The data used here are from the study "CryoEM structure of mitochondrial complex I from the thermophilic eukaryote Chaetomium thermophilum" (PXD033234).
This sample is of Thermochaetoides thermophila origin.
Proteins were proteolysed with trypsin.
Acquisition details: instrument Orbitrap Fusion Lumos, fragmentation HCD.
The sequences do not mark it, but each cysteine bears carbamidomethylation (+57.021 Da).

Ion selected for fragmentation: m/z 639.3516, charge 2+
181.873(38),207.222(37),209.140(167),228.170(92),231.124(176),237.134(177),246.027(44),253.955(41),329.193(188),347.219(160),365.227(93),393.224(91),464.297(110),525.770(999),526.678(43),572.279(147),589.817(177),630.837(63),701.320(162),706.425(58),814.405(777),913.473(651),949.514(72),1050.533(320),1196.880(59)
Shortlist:
1. VKHVLENEPGR | 0.99
Modified residues: none; Molecular formula: C55H92N18O17; Monoisotopic mass: 1276.6888 Da; Precursor error: -0.1 ppm; Explained intensity: 89%; Bond coverage: 7 of 10; Organism: Chaetomium thermophilum; Neutral mass: 1276.689 Da; Residues whose order the peaks leave open: N7-E8, P9-R11
Ions assigned: y9++ 525.770, y7+ 814.405, y8+ 913.473, y9+ 1050.533, y3+ 329.193, int. HV 237.134, y10++ 589.817, int. HV-CO 209.140, y6+ 701.320, b3-H2O+ 347.219, y5+ 572.279, b4+ 464.297, b3+ 365.227, b2+ 228.170, b8+ 949.514, precursor-NH3++ 630.837, b6+ 706.425